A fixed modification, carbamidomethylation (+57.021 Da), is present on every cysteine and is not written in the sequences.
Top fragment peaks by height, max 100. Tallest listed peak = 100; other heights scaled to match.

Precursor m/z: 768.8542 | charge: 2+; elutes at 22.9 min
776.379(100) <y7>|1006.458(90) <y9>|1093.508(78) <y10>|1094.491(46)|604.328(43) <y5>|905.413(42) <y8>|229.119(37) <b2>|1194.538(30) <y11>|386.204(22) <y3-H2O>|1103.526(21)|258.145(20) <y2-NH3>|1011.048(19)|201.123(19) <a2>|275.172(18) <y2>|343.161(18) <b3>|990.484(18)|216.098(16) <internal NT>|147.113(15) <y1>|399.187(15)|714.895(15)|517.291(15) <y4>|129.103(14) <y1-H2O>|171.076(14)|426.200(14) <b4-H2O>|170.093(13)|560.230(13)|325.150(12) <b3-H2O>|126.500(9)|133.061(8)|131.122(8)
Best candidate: LDNTSTEGDSLEQK - firm, 99%
Chemical formula: C61H101N17O29
Theoretical neutral mass: 1535.6951 Da
Error: -0.8 ppm
Intensity explained: 75%
Backbone bonds with an ion: 10 of 13
From protein: Uncharacterized protein (CAALFM_C704140CA, A0A1D8PRI6)
Protein positions: 190-203
Taxon: Candida albicans
Precursor neutral mass: 1535.694 Da

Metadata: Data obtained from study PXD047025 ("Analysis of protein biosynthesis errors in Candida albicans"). The sample was taken from Candida albicans. Protein digestion was performed with trypsin. The instrument in this experiment was Q Exactive.